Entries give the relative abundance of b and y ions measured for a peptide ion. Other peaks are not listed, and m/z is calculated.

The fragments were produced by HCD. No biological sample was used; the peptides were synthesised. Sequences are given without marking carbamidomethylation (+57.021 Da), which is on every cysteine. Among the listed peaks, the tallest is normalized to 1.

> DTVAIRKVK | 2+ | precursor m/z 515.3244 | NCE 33
mz[147.113]=0.43(y1) mz[217.082]=0.27(b2) mz[246.181]=0.06(y2) mz[316.150]=0.09(b3) mz[357.753]=0.14(y6^2) mz[374.276]=0.04(y3) mz[387.187]=0.06(b4) mz[407.287]=0.24(y7^2) mz[442.272]=0.15(b8^2) mz[457.811]=0.39(y8^2)
mz[530.377]=0.12(y4) mz[643.461]=0.31(y5) mz[714.498]=1.00(y6) mz[784.468]=0.18(b7) mz[813.567]=0.33(y7) mz[883.536]=0.18(b8)

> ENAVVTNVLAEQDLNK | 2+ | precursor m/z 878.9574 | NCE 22
mz[147.113]=0.07(y1) mz[244.093]=0.11(b2) mz[261.156]=0.18(y2) mz[315.130]=0.54(b3) mz[374.240]=0.07(y3) mz[414.198]=0.64(b4) mz[489.267]=0.18(y4) mz[513.267]=0.36(b5) mz[614.314]=0.11(b6) mz[617.325]=0.21(y5)
mz[728.357]=0.14(b7) mz[746.368]=0.46(y6) mz[757.415]=0.04(y14^2) mz[817.405]=0.64(y7) mz[827.426]=0.32(b8) mz[930.489]=0.79(y8) mz[940.510]=0.14(b9) mz[1011.547]=0.11(b10) mz[1029.557]=0.21(y9) mz[1140.589]=0.07(b11)
mz[1143.600]=0.36(y10) mz[1244.648]=1.00(y11) mz[1268.648]=0.04(b12) mz[1343.717]=0.89(y12) mz[1442.785]=0.14(y13) mz[1496.759]=0.04(b14) mz[1513.822]=0.07(y14)

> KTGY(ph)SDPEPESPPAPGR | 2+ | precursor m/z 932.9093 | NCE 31
mz[175.119]=0.01(y1) mz[230.150]=0.01(b2) mz[329.193]=0.23(y3) mz[497.283]=0.05(y5) mz[530.201]=0.06(b4) mz[594.336]=0.44(y6) mz[617.233]=0.03(b5) mz[681.368]=0.19(y7) mz[732.260]=0.66(b6) mz[818.338]=0.03(y15^2)
mz[868.862]=0.05(y16^2) mz[907.463]=0.50(y9) mz[958.355]=0.26(b8) mz[1036.506]=0.01(y10) mz[1133.559]=1.00(y11) mz[1184.451]=0.08(b10) mz[1248.585]=0.04(y12) mz[1271.483]=0.09(b11) mz[1335.618]=0.08(y13) mz[1536.625]=0.06(b14)
mz[1635.669]=0.03(y15) mz[1736.716]=0.03(y16)

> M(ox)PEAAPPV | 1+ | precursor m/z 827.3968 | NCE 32
mz[215.139]=0.17(y2) mz[245.095]=0.14(b2) mz[312.192]=1.00(y3) mz[374.138]=0.10(b3) mz[383.229]=0.02(y4) mz[445.175]=0.24(b4) mz[516.212]=0.34(b5) mz[613.265]=0.02(b6)

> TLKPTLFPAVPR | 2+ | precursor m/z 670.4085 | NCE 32
mz[175.119]=0.01(y1) mz[215.139]=0.05(b2) mz[272.172]=0.02(y2) mz[343.234]=0.02(b3) mz[499.295]=0.05(y9^2) mz[539.330]=0.10(y5) mz[563.343]=0.17(y10^2) mz[686.398]=0.08(y6) mz[799.482]=0.04(y7) mz[801.487]=0.01(b7)
mz[900.530]=0.05(y8) mz[997.583]=1.00(y9) mz[1125.678]=0.03(y10)

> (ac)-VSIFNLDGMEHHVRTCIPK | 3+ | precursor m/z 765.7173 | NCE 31
mz[147.113]=0.11(y1) mz[229.118]=0.31(b2) mz[244.166]=0.49(y2) mz[342.202]=0.29(b3) mz[357.250]=0.03(y3) mz[489.271]=0.08(b4) mz[505.782]=0.02(y8^2) mz[517.280]=0.03(y4) mz[574.311]=0.09(y9^2) mz[603.314]=0.03(b5)
mz[618.328]=0.04(y5) mz[638.833]=0.05(y10^2) mz[704.353]=0.03(y11^2) mz[711.827]=0.03(b12^2) mz[716.398]=0.04(b6) mz[732.864]=0.55(y12^2) mz[774.429]=0.08(y6) mz[790.377]=0.49(y13^2) mz[846.919]=0.31(y14^2) mz[873.497]=0.07(y7)
mz[903.941]=0.63(y15^2) mz[969.951]=0.03(b16^2) mz[977.475]=1.00(y16^2) mz[1010.556]=0.14(y8) mz[1034.017]=0.10(y17^2) mz[1077.533]=0.17(y18^2) mz[1147.615]=0.09(y9) mz[1276.658]=0.03(y10) mz[1464.720]=0.02(y12)

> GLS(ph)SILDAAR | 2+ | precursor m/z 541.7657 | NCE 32
mz[171.113]=0.12(b2) mz[175.119]=0.33(y1) mz[246.156]=0.03(y2) mz[317.193]=0.25(y3) mz[338.111]=0.06(b3) mz[432.220]=0.33(y4) mz[545.304]=1.00(y5) mz[658.388]=0.31(y6) mz[745.420]=0.19(y7) mz[912.419]=0.09(y8)